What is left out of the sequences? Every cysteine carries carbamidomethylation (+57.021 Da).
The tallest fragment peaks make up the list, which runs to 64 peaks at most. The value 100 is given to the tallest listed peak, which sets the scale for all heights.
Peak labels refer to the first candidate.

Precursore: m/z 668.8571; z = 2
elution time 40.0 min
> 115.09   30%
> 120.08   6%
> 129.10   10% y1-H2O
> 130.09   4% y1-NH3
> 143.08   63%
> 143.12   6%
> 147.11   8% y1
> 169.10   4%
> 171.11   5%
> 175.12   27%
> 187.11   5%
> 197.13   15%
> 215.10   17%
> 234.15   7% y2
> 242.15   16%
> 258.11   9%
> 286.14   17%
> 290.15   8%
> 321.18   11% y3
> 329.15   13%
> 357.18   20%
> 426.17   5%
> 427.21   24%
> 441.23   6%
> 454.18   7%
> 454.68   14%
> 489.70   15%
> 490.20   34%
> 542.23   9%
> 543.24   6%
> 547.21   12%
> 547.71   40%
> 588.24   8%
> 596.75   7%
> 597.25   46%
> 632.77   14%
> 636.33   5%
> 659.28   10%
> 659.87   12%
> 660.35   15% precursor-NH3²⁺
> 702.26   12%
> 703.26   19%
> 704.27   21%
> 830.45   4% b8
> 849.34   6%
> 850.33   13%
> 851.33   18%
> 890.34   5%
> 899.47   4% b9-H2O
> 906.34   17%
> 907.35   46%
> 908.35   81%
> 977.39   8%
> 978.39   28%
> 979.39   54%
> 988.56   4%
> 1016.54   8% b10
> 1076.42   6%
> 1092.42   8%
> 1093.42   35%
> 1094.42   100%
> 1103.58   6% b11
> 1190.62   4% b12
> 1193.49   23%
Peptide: RDLTGSVTSVSSK (confidence 0.90)
Modified residues: none; Molecular formula: C54H97N17O22; Calculated monoisotopic mass: 1335.6994 Da; Precursor mass error: +0.2 ppm; Cleavages seen: 4 of 12; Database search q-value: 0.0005; Precursor neutral mass: 1335.700 Da
Further peaks fit a co-eluting peptide: AAVDAGFCDHDR [z=2] - 143.08 = b2 | 175.12 = y1 | 242.15 = b3 | 290.15 = y2 | 357.18 = b4 | 427.21 = y3 | 542.23 = y4 | 1092.42 = y9

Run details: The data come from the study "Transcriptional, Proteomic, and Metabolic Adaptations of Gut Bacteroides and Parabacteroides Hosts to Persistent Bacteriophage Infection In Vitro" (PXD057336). The proteins were cleaved with trypsin. Spectra from Orbitrap Exploris 480, fragmentation method HCD.